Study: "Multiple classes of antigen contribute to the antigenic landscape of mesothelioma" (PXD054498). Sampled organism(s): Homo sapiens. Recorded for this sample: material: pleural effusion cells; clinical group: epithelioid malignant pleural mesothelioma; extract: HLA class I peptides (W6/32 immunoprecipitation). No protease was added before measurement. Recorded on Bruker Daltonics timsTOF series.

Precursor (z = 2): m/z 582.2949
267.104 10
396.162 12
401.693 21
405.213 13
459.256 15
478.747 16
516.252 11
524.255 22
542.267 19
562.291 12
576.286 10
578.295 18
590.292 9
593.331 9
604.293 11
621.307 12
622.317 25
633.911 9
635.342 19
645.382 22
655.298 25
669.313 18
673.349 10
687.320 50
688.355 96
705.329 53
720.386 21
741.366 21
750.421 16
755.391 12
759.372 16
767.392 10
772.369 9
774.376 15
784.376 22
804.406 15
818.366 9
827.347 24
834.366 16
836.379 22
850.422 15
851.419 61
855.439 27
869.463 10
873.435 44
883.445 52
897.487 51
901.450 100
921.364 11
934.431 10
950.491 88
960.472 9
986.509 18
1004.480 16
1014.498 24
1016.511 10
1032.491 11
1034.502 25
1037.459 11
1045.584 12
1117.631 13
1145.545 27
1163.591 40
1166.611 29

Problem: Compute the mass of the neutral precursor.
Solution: That works out to 1162.575 Da: (m/z − 1.00728) × 2.

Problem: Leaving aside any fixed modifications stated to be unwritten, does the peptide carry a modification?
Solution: Nope.

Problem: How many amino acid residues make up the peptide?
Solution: The peptide has 9 residues.

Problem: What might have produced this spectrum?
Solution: EHFKYPVMI, 99%

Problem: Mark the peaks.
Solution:
901.45 b7
705.33 b5
883.45 b7-H2O
897.49 y7
687.32 b5-H2O
1163.59 p
622.32 y5
1014.50 b8-H2O
784.38 b6-H2O
524.26 b4-H2O
401.69 b6++
542.27 b4
1004.48 a8
750.42 y6
459.26 y4
396.16 b3-H2O
1032.49 b8
267.10 b2
576.29 int. HFKY

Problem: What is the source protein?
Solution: Mitochondrial enolase superfamily member 1 (ENOSF1, Q7L5Y1), residues 393 to 401.